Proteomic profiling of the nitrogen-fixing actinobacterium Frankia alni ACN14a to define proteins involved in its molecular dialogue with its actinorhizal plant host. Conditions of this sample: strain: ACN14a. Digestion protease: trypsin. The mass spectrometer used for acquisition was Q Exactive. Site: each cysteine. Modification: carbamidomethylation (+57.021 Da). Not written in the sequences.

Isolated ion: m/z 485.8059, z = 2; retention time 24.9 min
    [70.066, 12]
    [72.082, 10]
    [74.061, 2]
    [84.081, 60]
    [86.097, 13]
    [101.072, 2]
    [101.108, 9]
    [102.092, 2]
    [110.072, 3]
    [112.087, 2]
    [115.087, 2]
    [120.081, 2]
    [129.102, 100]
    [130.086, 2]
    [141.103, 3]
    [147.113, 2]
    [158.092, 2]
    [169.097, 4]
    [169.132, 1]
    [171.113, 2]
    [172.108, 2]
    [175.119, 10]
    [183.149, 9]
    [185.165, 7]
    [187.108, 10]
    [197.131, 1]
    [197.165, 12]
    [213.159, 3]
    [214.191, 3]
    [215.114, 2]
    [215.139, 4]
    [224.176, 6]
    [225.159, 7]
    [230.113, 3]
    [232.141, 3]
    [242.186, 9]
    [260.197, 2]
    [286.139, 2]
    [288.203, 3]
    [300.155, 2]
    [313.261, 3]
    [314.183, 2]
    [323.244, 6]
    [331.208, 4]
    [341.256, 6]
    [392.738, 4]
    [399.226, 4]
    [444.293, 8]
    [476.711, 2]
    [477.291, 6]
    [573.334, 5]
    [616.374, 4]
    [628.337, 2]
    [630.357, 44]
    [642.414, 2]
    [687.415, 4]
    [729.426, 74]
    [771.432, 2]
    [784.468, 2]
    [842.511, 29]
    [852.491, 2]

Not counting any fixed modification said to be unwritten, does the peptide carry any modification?
No.

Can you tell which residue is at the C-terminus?
Residue: arginine (R).

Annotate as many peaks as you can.
175.119: y1 +R
232.141: y2 +G
331.208: y3 +V
444.293: y4 +I
573.334: y5 +E
630.357: y6 +G
729.426: y7 +V
842.511: y8 +L
242.186: b2 +KL
341.256: b3 +V
158.092: y1-NH3
215.114: y2-NH3
314.183: y3-NH3
224.176: b2-H2O
225.159: b2-NH3
323.244: b3-H2O
101.108: a1
214.191: a2
313.261: a3
477.291: precursor-NH3++
185.165: internal LV-CO
213.159: internal LV
286.139: internal VGE
300.155: internal GEI
399.226: internal LVGE
72.082: imm V
84.081: imm K-NH3
86.097: imm L/I
112.087: imm R-NH3

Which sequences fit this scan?
KLVGEIVGR (near certain)